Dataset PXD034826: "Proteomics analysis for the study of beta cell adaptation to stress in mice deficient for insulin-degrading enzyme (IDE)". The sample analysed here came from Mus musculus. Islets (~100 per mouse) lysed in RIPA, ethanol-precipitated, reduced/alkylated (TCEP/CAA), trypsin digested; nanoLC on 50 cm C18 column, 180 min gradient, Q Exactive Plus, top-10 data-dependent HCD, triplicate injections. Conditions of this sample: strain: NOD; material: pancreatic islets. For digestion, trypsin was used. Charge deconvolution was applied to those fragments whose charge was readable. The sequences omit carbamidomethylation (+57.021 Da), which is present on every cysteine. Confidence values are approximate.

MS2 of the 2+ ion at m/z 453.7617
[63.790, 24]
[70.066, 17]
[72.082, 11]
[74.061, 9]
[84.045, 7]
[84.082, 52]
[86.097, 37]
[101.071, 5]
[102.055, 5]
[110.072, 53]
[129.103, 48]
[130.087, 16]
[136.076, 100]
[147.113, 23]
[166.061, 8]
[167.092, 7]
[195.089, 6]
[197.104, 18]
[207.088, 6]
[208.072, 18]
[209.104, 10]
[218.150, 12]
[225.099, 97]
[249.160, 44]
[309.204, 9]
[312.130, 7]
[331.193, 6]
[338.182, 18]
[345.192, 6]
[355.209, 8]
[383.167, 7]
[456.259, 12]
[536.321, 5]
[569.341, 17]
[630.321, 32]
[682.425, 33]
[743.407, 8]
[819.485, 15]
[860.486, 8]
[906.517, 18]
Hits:
1. SHILTHAK - 99%
PTMs: none | Chemical formula: C40H67N13O11 | Error: +0.6 ppm | Backbone bonds with an ion: 7 of 7 | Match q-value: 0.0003 | Residues the ladder does not order: none
What each peak is: 74.061 is T immonium; 84.082 is K-NH3 immonium; 86.097 is L/I immonium; 110.072 is H immonium; 129.103 is y1-H2O; 130.087 is y1-NH3; 147.113 is y1; 197.104 is a2; 207.088 is b2-H2O; 209.104 is int HA; 218.150 is y2; 225.099 is b2; 338.182 is b3; 345.192 is b6++; 355.209 is y3; 456.259 is y4; 569.341 is y5; 682.425 is y6; 819.485 is y7; 906.517 is p